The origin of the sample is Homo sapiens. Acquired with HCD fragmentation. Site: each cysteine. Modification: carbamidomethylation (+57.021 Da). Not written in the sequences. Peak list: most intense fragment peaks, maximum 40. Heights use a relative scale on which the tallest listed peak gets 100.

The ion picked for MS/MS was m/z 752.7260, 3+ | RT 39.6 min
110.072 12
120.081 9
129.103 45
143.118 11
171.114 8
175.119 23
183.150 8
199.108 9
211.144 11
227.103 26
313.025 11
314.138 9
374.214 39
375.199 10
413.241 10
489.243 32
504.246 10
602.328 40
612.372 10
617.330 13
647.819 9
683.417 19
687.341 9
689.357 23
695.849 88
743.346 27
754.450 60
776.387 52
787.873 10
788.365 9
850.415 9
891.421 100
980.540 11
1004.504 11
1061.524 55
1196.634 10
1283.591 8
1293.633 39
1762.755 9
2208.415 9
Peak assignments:
175.119: y1
374.214: y4
489.243: y5
602.328: y6
689.357: y7
776.387: y8
891.421: y9
1004.504: y10
1061.524: y11
612.372: b6
683.417: b7
754.450: b8
980.540: b10
743.346: y15-NH3++
143.118: int(VA-CO)
171.114: int(VA)
199.108: int(PE-CO)
227.103: int(PE)
314.138: int(PES)
413.241: int(ALEV)
Sequences that fit:
  AKALEVAAPESQGLDSSLDGAAR	98%
PTMs: none
Calculated mass: 2255.1394 Da
Precursor error: +7.4 ppm
Backbone bonds with an ion: 13 of 22
Source protein: Transcription factor Sp6 (SP6, Q3SY56)
Order not shown by the fragments: A1-V6, P9-E10, S11-Q12, G20-A22